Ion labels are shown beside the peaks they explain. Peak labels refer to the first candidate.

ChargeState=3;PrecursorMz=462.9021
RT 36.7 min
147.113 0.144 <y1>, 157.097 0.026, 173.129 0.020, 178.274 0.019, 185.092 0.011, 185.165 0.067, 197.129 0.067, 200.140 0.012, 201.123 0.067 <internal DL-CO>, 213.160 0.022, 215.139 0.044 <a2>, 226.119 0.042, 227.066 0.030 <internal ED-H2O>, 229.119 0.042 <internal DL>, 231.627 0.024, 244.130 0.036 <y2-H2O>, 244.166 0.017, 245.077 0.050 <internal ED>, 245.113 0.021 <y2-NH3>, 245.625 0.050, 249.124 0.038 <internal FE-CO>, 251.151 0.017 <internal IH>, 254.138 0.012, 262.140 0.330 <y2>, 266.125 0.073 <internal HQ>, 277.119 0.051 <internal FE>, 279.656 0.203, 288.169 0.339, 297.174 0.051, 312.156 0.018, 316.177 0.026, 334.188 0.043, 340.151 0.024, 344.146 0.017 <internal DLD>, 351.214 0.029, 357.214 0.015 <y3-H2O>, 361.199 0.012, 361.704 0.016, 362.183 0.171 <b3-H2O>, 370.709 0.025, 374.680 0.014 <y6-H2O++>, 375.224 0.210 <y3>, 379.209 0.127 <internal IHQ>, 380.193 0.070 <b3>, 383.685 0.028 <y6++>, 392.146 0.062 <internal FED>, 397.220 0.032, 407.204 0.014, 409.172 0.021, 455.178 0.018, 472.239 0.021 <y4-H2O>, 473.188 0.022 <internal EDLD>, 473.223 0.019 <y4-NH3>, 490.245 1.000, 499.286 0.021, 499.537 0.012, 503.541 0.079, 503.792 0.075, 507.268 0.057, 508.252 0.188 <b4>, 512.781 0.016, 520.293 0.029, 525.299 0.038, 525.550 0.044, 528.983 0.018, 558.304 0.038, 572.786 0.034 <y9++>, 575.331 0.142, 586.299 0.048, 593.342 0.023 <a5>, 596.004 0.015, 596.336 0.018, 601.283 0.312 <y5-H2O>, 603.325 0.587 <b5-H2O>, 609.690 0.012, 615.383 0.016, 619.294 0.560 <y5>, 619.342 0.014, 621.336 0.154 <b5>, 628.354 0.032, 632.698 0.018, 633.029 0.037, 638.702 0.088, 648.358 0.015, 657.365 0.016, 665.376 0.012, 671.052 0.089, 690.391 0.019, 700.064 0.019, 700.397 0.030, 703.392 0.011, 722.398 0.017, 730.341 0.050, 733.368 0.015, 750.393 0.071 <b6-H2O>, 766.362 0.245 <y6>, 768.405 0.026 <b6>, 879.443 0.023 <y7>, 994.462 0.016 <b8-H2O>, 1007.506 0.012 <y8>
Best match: EIHQIFEDLDK, probability 0.99
Formula: C62H95N15O21
Calculated monoisotopic mass: 1385.6827 Da
Bonds covered: 8 of 10
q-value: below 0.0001

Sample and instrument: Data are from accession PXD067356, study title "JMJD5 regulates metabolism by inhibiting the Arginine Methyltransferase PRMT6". The study covers Homo sapiens and Mus musculus. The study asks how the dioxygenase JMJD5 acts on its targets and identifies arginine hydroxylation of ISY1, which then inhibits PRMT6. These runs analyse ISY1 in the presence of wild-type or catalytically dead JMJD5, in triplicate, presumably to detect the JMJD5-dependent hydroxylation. Sample details: genotype: JMJD5 wild type. Proteins were digested with trypsin. Tandem mass spectra were obtained on Orbitrap Fusion Lumos by means of HCD fragmentation.